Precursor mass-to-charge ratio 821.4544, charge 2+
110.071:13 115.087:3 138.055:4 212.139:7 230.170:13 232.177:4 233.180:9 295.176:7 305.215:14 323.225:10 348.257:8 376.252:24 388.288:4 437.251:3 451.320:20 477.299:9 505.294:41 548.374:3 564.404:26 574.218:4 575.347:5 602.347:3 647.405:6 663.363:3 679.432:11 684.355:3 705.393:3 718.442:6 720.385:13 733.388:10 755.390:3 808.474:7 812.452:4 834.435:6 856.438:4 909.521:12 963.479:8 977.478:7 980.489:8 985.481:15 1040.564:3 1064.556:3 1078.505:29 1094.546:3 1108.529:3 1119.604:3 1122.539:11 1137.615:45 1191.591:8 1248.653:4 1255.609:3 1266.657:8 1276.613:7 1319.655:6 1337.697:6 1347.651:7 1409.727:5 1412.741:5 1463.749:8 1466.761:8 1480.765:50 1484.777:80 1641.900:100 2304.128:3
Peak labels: [(451.32, "y1 +K(+304.21)"), (564.40, "y2 +L"), (679.43, "y3 +D"), (808.47, "y4 +E"), (909.52, "y5 +T"), (1040.56, "y6 +M"), (1137.62, "y7 +P"), (1266.66, "y8 +E"), (376.25, "b1 +(+304.21)-A"), (505.29, "b2 +E"), (602.35, "b3 +P"), (733.39, "b4 +M"), (834.44, "b5 +T"), (963.48, "b6 +E"), (1078.51, "b7 +D"), (1191.59, "b8 +L"), (1119.60, "y7-H2O"), (1248.65, "y8-H2O"), (348.26, "a1"), (477.30, "a2"), (705.39, "a4"), (812.45, "precursor-H2O++"), (1641.90, "precursor"), (574.22, "int PMTED"), (305.22, "intact tag")]
Leading candidate: (+304.21)-AEPMTEDLK(+304.21)
Est. probability: 99%
Elemental formula: C59[13C]14H122N12[15N]4O23S; Monoisotopic mass: 1640.8941 Da; Matched intensity: 53%; Protein: Spectrin repeat containing nuclear envelope protein 1 (Syne1, A0ABK0LEP2); Position in protein: 3000-3008; Taxon: Rattus norvegicus; Order taken from the database: none

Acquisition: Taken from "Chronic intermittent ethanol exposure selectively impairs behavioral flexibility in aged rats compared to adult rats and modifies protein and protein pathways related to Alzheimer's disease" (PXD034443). Sample organism: Rattus norvegicus. Proteins were subjected to digestion with trypsin. MS instrument: Q Exactive HF.